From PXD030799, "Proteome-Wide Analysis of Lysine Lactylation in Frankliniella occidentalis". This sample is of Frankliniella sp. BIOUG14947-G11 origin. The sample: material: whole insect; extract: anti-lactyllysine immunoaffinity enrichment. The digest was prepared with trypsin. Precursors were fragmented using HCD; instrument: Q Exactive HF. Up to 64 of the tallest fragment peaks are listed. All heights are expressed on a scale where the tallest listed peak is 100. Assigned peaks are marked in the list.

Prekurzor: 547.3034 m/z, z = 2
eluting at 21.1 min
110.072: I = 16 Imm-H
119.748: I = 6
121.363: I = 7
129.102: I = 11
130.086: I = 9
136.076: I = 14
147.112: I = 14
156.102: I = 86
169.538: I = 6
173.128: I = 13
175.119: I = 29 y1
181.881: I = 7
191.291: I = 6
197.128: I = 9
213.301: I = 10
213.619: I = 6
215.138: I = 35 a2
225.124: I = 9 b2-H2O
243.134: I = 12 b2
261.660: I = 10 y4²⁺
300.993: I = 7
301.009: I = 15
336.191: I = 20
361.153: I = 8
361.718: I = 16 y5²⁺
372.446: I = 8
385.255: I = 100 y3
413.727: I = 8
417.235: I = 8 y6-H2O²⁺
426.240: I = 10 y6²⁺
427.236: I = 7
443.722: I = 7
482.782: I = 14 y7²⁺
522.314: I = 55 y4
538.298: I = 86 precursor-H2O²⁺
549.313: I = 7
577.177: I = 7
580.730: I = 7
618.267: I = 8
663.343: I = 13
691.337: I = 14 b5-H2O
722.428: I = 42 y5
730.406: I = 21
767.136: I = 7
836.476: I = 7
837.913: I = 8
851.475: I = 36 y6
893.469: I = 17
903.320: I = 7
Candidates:
1. ELEK[Lactyl]HPLR 75%
Precursor neutral mass: 1092.592 Da